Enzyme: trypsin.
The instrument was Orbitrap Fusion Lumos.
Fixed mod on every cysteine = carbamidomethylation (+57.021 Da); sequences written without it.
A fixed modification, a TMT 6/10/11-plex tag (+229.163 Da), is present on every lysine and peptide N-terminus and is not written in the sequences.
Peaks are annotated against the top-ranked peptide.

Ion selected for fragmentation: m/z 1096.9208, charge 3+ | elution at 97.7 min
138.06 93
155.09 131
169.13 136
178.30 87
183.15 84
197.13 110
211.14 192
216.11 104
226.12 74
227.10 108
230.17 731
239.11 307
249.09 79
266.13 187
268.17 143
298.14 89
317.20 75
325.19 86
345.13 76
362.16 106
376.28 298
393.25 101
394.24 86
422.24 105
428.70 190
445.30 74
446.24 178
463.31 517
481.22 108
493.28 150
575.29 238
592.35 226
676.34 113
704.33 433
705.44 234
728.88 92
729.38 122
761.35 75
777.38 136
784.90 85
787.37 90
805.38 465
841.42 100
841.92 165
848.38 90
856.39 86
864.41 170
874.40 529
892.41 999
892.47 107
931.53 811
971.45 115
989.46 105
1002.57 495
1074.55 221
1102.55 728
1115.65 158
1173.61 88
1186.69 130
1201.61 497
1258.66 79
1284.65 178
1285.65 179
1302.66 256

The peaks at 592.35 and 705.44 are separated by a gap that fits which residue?
The distance between the peaks is 113.09, which fits the residue mass of leucine or isoleucine (L/I), 113.08.

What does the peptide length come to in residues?
27 residues long.

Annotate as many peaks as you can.
y1 +K	376.28
y2 +S	463.31
y3 +E	592.35
y4 +L	705.44
y6 +PE	931.53
y7 +A	1002.57
y8 +I	1115.65
y9 +A	1186.69
b1 +S	317.20
b2 +E	446.24
b3 +E	575.29
b4 +E	704.33
b5 +T	805.38
b6 +S	892.41
b7 +P	989.46
b8 +L	1102.55
b9 +V	1201.61
b10 +T	1302.66
b13^2 +HQN	841.42
y2-H2O	445.30
y7-NH3^2	493.28
b5-H2O	787.37
b6-H2O	874.40
b7-H2O	971.45
b10-H2O	1284.65
a4	676.34
a5	777.38
a6	864.41
a8	1074.55
a9	1173.61
internal PV-CO	169.13
internal PL-CO	183.15
internal PV	197.13
internal PL	211.14
internal PAG	226.12
internal PE	227.10
internal TH	239.11
internal HQ	266.13
internal PVA	268.17
internal APE	298.14
internal AGPV	325.19
internal PAGPV	422.24
internal THQN	481.22
cleaved tag	230.17
b13^2+i	841.92
b10-H2O+i	1285.65

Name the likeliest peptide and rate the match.
SEEETSPLVTHQNPAGPVAIAPELESK (near certain)

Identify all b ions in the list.
b1, b2, b3, b4, b5, b6, b7, b8, b9, b10 and b13.